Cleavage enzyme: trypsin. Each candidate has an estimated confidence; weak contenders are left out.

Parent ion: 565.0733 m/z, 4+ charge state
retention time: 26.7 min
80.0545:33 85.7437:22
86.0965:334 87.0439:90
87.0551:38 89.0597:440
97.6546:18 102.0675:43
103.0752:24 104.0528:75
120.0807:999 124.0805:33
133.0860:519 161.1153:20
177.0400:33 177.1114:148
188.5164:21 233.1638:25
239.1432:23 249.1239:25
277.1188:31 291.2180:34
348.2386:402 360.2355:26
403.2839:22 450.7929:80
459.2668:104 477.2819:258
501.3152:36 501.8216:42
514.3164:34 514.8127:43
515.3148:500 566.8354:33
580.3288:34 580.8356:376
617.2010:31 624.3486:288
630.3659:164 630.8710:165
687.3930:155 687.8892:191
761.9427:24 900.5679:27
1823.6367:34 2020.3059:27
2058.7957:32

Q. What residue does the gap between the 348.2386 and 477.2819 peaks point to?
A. Between the peaks lies a gap of 129.0433, matching glutamate (E), for which the residue mass is 129.0426.

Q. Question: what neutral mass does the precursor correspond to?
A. The calculation (m/z − 1.00728) × 4 returns 2256.264 Da.

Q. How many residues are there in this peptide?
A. Residue count: 15.

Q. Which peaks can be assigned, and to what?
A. immonium L/I at 86.0965; immonium N at 87.0551; immonium M at 104.0528; immonium F at 120.0807; y3++ at 239.1432; int. FE-CO at 249.1239; int. FE at 277.1188; y1 at 291.2180; y2 at 348.2386; b5++ at 450.7929; y3-H2O at 459.2668; y3 at 477.2819; b6++ at 515.3148; b7++ at 580.8356; y4 at 624.3486; b8++ at 630.3659; b8++ isotope at 630.8710; b9++ at 687.3930; b9++ isotope at 687.8892; b5 at 900.5679

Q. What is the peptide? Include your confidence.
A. (+144.10)-K(+144.10)LLEQEMVNFLFEGK(+144.10) (0.99)

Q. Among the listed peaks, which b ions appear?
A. b5, b6, b7, b8 and b9.

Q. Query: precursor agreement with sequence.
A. The m/z calculates to 565.0711, so the error is +3.9 ppm.

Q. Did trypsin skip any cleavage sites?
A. Cleavage was missed after K1, for a total of 1.